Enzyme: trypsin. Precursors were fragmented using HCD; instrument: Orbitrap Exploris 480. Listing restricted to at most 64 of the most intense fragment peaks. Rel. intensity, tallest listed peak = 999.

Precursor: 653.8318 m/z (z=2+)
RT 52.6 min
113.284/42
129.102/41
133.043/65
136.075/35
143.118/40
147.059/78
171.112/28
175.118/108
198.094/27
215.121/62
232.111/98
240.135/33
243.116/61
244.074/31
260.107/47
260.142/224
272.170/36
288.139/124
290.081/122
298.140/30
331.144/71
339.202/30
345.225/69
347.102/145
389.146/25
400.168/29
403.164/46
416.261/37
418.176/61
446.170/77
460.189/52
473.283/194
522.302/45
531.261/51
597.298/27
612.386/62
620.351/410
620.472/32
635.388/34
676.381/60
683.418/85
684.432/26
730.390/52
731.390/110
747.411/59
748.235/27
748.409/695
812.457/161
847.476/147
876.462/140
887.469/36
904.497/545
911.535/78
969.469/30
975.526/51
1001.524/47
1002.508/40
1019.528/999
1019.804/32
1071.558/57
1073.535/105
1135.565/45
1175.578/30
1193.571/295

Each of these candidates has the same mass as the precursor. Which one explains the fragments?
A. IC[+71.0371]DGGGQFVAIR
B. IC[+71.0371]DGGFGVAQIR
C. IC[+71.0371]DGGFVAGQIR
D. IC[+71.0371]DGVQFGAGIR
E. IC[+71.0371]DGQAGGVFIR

IC[+71.0371]DGVQFGAGIR, labeled D. A count of matched b and y ions gives 9 for A, 10 for B, 11 for C, 13 for D and 9 for E.

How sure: high
Peaks accounted for: 143.118 is int GI-CO, 171.112 is int GI, 175.118 is y1, 260.142 is a2, 288.139 is b2, 290.081 is int C[+71.0371]D, 345.225 is y3, 347.102 is int C[+71.0371]DG, 403.164 is b3, 416.261 is y4, 446.170 is int C[+71.0371]DGV, 460.189 is b4, 473.283 is y5, 620.351 is y6, 731.390 is y7-NH3, 748.409 is y7, 847.476 is y8, 887.469 is y9-NH3, 904.497 is y9, 1001.524 is y10-H2O, 1002.508 is y10-NH3, 1019.528 is y10, 1193.571 is y11